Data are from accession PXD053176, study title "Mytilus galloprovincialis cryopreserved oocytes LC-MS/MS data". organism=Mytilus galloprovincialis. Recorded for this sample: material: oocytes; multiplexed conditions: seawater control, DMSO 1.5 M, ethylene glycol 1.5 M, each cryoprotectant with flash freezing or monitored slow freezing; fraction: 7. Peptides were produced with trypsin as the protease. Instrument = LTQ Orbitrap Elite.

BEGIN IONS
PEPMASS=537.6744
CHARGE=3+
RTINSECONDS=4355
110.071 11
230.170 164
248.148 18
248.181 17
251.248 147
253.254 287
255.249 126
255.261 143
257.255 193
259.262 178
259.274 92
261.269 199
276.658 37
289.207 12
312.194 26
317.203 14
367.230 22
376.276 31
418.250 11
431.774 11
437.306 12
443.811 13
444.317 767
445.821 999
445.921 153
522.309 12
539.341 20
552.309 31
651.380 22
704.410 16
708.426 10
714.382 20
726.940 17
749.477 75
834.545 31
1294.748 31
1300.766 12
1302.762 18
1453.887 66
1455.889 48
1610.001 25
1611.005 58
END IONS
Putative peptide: (+229.16)-STSK(+229.16)PLYK(+229.16), probability 0.90
Modified residues: a TMT 6/10/11-plex tag on the N-terminus, a TMT 6/10/11-plex tag on K4 and a TMT 6/10/11-plex tag on K8
Monoisotopic mass: 1610.0012 Da
Mass error: +0.1 ppm
Bonds covered: 5 of 7
Observed mass: 1610.001 Da
Explained peaks:
376.276 → y1
539.341 → y2
749.477 → y4
317.203 → b1
418.250 → b2
431.774 → b4++
522.309 → y2-NH3
289.207 → a1
1611.005 → precursor
230.170 → whole tag